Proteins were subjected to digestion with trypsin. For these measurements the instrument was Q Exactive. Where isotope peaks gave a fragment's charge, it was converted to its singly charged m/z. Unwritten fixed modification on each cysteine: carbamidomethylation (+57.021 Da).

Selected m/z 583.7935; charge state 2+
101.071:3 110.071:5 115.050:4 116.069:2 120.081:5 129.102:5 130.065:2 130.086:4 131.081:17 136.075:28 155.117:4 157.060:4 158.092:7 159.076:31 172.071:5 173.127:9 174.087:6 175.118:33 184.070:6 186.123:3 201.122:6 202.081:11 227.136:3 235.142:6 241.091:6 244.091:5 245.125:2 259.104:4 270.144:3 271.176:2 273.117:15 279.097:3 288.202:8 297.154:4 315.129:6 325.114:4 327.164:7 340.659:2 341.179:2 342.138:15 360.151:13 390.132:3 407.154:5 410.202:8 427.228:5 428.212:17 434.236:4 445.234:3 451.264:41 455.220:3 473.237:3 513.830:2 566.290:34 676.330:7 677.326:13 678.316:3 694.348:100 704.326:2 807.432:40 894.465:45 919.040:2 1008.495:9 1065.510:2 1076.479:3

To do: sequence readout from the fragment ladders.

The precursor's neutral mass is 1165.572 Da, given m/z 583.7935 and charge 2+.

The y-ion series, read from the C-terminus, with a start of 19.018 (water plus a proton):
y1 175.118: +156.100 = R
y2 288.202: +113.084 = L/I
y3 451.264: +163.062 = Y
y4 566.290: +115.026 = D
y5 694.348: +128.058 = Q
y6 807.432: +113.084 = L/I
y7 894.465: +87.033 = S
Gap between the last y ion and the whole peptide (MH+): 272.11 = an unresolved gap

b-ion series, N-terminus onward, starting at 1.007 (a proton):
b2 159.076: +158.069 = a mass that would fit A + S, or G + T
b3 273.117: +114.041 = N
b4 360.151: +87.034 = S
b5 473.237: +113.086 = L/I

These steps get as far as <gap 158.069>NSLQDYLR, leaving the gaps open. L = Leu or Ile.

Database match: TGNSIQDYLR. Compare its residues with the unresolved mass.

158.069 = TG (calculated 158.069)
The whole peptide comes to 1165.573 Da, against 1165.572 measured.

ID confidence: confident, 99%
Peak annotations: {"y5": 694.35, "y7": 894.47, "y3": 451.26, "y6": 807.43, "y4": 566.29, "y1": 175.12, "b2": 159.08, "immonium Y": 136.08, "a2": 131.08, "b4-H2O": 342.14, "b3": 273.12, "b4": 360.15, "y5-NH3": 677.33, "internal NS": 202.08, "internal SI-CO": 173.13, "y2": 288.20, "y1-NH3": 158.09, "internal SI": 201.12, "internal NS-CO": 174.09, "internal GNS-H2O": 241.09, "internal NS-H2O": 184.07, "internal QD": 244.09, "internal QDY": 407.15, "internal GN": 172.07, "internal GNS": 259.10, "y3-NH3": 434.24, "b5-H2O": 455.22, "internal DY": 279.10, "immonium Q": 101.07, "b5": 473.24, "y2-NH3": 271.18, "a3": 245.13}